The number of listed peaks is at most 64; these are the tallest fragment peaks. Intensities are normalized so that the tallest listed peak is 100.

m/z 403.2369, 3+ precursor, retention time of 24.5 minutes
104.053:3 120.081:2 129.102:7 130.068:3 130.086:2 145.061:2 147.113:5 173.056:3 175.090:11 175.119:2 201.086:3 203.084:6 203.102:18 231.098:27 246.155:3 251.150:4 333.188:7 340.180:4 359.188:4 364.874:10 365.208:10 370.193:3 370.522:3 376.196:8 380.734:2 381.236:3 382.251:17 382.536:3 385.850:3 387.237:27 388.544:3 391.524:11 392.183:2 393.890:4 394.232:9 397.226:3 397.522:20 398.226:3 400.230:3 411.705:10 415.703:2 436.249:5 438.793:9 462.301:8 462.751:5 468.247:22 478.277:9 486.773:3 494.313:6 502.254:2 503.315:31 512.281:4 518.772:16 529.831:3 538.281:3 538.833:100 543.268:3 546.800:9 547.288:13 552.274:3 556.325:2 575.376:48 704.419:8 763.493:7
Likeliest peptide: MAELPHRIIK
ID confidence: firm
Competing matches: none in contention
Molecular formula: C54H94N16O13S; Theoretical neutral mass: 1206.6907 Da; Precursor error: -1.5 ppm; Intensity explained: 35%; Bond coverage: 5 of 9; Order taken from the database: P5-I9
Assignments:
104.053 3 imm M
120.081 2 ?
129.102 7 y1-18
130.068 3 ?
130.086 2 y1-17
145.061 2 ?
147.113 5 y1
173.056 3 ?
175.090 11 a2
175.119 2 ?
201.086 3 ?
203.084 6 b2
203.102 18 ?
231.098 27 ?
246.155 3 ?
251.150 4 ?
333.188 7 ?
340.180 4 ?
359.188 4 ?
364.874 10 ?
365.208 10 ?
370.193 3 ?
370.522 3 ?
376.196 8 ?
380.734 2 ?
381.236 3 ?
382.251 17 y6(2+)
382.536 3 ?
385.850 3 ?
387.237 27 ?
388.544 3 ?
391.524 11 ?
392.183 2 ?
393.890 4 ?
394.232 9 ?
397.226 3 ?
397.522 20 ?
398.226 3 ?
400.230 3 ?
411.705 10 ?
415.703 2 ?
436.249 5 ?
438.793 9 y7(2+)
462.301 8 ?
462.751 5 ?
468.247 22 ?
478.277 9 ?
486.773 3 ?
494.313 6 y8-18(2+)
502.254 2 ?
503.315 31 y8(2+)
512.281 4 ?
518.772 16 ?
529.831 3 y9-18(2+)
538.281 3 ?
538.833 100 y9(2+)
543.268 3 ?
546.800 9 ?
547.288 13 ?
552.274 3 ?
556.325 2 ?
575.376 48 ?
704.419 8 ?
763.493 7 y6

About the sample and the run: Sample details: run type: standard. Peptides were fragmented with HCD. Origin: chemical peptide synthesis.